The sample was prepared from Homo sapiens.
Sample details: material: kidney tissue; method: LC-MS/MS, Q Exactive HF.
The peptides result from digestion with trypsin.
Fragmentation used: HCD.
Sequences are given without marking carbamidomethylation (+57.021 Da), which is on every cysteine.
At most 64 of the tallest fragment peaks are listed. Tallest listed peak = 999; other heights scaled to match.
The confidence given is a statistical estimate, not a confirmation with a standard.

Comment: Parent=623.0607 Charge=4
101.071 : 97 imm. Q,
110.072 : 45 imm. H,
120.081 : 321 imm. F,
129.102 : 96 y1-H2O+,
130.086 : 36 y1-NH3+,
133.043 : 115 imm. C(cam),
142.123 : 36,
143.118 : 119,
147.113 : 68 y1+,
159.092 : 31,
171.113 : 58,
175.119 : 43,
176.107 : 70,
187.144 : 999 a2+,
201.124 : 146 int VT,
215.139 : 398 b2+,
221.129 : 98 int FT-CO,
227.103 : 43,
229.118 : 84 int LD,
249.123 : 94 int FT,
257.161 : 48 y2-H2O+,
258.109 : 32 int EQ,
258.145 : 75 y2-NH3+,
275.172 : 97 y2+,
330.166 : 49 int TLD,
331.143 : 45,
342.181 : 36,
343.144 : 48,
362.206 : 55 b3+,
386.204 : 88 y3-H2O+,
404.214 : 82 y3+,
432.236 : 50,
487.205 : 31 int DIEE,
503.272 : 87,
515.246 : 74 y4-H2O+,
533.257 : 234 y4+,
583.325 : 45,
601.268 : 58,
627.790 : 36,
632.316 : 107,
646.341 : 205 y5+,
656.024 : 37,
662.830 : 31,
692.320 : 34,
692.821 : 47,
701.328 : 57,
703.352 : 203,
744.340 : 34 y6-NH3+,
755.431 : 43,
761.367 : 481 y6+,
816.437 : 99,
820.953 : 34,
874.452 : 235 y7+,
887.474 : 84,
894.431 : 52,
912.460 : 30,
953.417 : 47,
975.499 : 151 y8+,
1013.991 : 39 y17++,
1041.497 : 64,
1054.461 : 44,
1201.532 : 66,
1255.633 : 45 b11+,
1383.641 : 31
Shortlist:
1) TLFTGNLEHLECVTLDIEEQK	0.99
Mods: only the fixed ones
Monoisotopic mass: 2488.2156 Da
Precursor mass error: -0.7 ppm
Observed mass: 2488.214 Da
Order not fixed by the main ion series: T1-L2, G5-E11, C12-V13